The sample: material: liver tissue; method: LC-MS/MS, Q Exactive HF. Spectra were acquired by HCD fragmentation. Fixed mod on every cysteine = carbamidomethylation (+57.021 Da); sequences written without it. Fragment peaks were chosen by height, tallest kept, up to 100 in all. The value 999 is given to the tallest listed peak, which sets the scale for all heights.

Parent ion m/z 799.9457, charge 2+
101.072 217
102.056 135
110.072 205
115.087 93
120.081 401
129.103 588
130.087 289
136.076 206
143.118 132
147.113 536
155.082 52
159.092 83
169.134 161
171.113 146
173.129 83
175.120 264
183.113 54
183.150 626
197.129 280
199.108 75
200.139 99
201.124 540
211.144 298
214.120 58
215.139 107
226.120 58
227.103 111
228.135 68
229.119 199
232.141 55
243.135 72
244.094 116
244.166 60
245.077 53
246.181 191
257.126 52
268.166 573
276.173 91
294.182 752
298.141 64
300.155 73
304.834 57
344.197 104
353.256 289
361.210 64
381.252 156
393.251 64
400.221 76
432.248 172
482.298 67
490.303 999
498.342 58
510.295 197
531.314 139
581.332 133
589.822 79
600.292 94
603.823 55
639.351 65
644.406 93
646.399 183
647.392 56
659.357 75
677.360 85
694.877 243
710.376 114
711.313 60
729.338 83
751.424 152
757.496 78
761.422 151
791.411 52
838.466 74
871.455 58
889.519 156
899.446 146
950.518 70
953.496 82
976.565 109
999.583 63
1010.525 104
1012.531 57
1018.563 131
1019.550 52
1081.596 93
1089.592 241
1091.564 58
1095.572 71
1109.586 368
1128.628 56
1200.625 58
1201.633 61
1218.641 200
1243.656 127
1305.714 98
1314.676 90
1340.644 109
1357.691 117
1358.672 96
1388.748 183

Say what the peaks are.
147.113 [y(1) +K] | 294.182 [y(2) +F] | 393.251 [y(3) +V] | 490.303 [y(4) +P] | 646.399 [y(6) +GV] | 761.422 [y(7) +D] | 889.519 [y(8) +K] | 1018.563 [y(9) +E] | 1089.592 [y(10) +A] | 1218.641 [y(11) +E] | 1388.748 [y(13) +GL] | 694.877 [y(13)^2+] | 751.424 [y(14)^2+ +L] | 211.144 [b(2) +PL] | 268.166 [b(3) +G] | 381.252 [b(4) +L] | 510.295 [b(5) +E] | 581.332 [b(6) +A] | 710.376 [b(7) +E] | 838.466 [b(8) +K] | 953.496 [b(9) +D] | 1010.525 [b(10) +G] | 1109.586 [b(11) +V] | 603.823 [b(12)^2+ +P] | 1305.714 [b(13) +V] | 129.103 [y(1)-H2O] | 130.087 [y(1)-NH3] | 276.173 [y(2)-H2O] | 1200.625 [y(11)-H2O] | 183.150 [a(2)] | 353.256 [a(4)] | 482.298 [a(5)] | 1081.596 [a(11)] | 143.118 [int LG-CO] | 169.134 [int VP-CO] | 171.113 [int LG] | 197.129 [int VP] | 215.139 [int LE-CO] | 243.135 [int LE] | 300.155 [int GLE] | 344.197 [int PVF] | 400.221 [int KDGV] | 102.056 [imm(E)] | 120.081 [imm(F)] | 1201.633 [y(11)-H2O isotope]

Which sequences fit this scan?
PLGLEAEKDGVPVFK (0.99)

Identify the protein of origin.
Cytosolic 10-formyltetrahydrofolate dehydrogenase (ALDH1L1, O75891), residues 41 to 55.

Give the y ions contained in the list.
y1, y2, y3, y4, y6, y7, y8, y9, y10, y11, y13 and y14.

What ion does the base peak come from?
m/z 490.303, ion y(4), the last 4 residues (PVFK), charge 1+.